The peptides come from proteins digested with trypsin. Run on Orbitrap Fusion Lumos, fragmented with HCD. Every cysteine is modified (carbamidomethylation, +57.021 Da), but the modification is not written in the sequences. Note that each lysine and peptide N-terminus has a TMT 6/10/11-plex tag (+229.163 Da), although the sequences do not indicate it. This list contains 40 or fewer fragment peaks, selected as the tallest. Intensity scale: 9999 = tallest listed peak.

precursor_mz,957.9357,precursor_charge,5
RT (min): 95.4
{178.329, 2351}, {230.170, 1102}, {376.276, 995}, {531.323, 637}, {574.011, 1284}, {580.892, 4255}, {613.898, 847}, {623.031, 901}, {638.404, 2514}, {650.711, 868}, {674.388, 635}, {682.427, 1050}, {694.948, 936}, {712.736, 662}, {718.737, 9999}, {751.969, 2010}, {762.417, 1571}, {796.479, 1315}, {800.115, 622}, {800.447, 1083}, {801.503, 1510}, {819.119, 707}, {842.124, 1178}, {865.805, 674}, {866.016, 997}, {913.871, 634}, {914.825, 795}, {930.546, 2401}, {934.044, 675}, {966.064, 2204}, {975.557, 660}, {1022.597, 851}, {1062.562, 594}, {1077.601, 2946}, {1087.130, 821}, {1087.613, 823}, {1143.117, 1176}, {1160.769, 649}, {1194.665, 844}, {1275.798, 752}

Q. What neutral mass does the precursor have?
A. 4784.642 Da = 5 × (m/z − 1.00728).

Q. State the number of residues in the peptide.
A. Peptide length = 37 residues.

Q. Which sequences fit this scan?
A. TIGTKPVAHIDQFTADMLGSAELAEEVNLN[Deamidated]GSGKLLK [0.98]

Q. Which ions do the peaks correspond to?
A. {"376.28": "y1", "1160.77": "y7", "580.89": "y7++", "1275.80": "y8", "638.40": "y8++", "694.95": "y9++", "751.97": "y10++", "801.50": "y11++", "866.02": "y12++", "930.55": "y13++", "966.06": "y14++", "1022.60": "y15++", "1087.13": "y16++", "1194.67": "y19++", "613.90": "b8++", "682.43": "b9++", "796.48": "b11++", "531.32": "b11+++", "574.01": "b12+++", "934.04": "b13++", "623.03": "b13+++", "1077.60": "b16++", "718.74": "b16+++", "1143.12": "b17++", "762.42": "b17+++", "800.12": "b18+++", "819.12": "b19+++", "914.83": "b22+++", "975.56": "b14-H2O++", "230.17": "whole tag", "800.45": "b18+++ isotope"}

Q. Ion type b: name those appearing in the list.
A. b8, b9, b11, b12, b13, b16, b17, b18, b19 and b22.

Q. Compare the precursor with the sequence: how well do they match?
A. The calculated m/z equals 957.9362; accordingly, the error equals -0.5 ppm.